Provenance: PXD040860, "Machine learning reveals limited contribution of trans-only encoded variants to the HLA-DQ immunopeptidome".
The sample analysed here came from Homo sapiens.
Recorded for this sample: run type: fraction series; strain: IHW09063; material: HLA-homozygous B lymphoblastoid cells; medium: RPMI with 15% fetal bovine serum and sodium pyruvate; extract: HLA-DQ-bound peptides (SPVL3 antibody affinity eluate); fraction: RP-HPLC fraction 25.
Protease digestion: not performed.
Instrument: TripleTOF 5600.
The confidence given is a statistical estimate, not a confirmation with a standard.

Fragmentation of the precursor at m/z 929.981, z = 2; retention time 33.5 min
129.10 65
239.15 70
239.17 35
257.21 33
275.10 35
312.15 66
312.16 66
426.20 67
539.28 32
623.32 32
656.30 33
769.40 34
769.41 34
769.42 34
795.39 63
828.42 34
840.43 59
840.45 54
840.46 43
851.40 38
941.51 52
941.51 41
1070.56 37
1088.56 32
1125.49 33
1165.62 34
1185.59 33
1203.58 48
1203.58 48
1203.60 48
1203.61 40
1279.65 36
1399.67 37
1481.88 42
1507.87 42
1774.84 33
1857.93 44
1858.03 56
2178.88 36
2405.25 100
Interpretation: APTKEELATFDPVDNIV
Confidence: 99%
Mods: none
Chemical formula: C83H131N19O29
Calculated monoisotopic mass: 1857.9360 Da
Cleavages seen: 8 of 16
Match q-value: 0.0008
Protein match: Apolipoprotein M (APOM, O95445)
Neutral mass: 1857.947 Da
Residues the ladder does not order: A1-T3, K4-E6, P12-V13, D14-V17
Ions assigned:
129.10 65 unassigned
239.15 70 unassigned
239.17 35 unassigned
257.21 33 unassigned
275.10 35 unassigned
312.15 66 int(DPV)
312.16 66 unassigned
426.20 67 int(PVDN)
539.28 32 int(PVDNI)
623.32 32 unassigned
656.30 33 b6
769.40 34 unassigned
769.41 34 b7
769.42 34 unassigned
795.39 63 y14(2+)
828.42 34 unassigned
840.43 59 unassigned
840.45 54 b8
840.46 43 unassigned
851.40 38 unassigned
941.51 52 b9
941.51 41 unassigned
1070.56 37 b10-18
1088.56 32 b10
1125.49 33 unassigned
1165.62 34 unassigned
1185.59 33 b11-18
1203.58 48 unassigned
1203.58 48 b11
1203.60 48 unassigned
1203.61 40 y11
1279.65 36 unassigned
1399.67 37 b13
1481.88 42 unassigned
1507.87 42 unassigned
1774.84 33 unassigned
1857.93 44 unassigned
1858.03 56 unassigned
2178.88 36 unassigned
2405.25 100 unassigned